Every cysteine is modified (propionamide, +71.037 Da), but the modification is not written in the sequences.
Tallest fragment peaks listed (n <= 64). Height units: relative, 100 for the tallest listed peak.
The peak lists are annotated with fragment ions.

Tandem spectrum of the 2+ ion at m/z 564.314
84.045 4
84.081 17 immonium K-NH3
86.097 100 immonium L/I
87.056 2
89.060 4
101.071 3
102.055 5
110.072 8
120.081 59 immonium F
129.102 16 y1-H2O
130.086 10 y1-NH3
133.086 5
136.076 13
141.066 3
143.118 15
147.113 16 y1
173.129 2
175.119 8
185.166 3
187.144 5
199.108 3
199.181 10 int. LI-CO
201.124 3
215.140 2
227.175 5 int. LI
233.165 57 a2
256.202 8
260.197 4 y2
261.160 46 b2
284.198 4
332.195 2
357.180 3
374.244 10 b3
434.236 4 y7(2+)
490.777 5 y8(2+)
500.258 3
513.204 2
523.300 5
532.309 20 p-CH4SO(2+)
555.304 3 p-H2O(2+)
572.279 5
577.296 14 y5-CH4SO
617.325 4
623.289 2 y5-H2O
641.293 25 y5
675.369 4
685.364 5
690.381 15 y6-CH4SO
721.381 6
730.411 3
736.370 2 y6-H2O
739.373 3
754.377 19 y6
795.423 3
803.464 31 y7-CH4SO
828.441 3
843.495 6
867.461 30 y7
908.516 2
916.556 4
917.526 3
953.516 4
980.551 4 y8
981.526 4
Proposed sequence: FLILPDM(ox)LK with a sodium ion in place of a proton (+21.982 Da) (unlocalised)
Estimated confidence: strong, 90%

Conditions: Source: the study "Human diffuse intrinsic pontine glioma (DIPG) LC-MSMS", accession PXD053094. Sample source (organism): Homo sapiens. Sample conditions: material: anti-Flag immunoprecipitate from whole-cell lysate; extract: Flag affinity pull-down, SDS-PAGE gel bands. The protease used was trypsin. The measurements used Q Exactive HF as the mass spectrometer and HCD for fragmentation.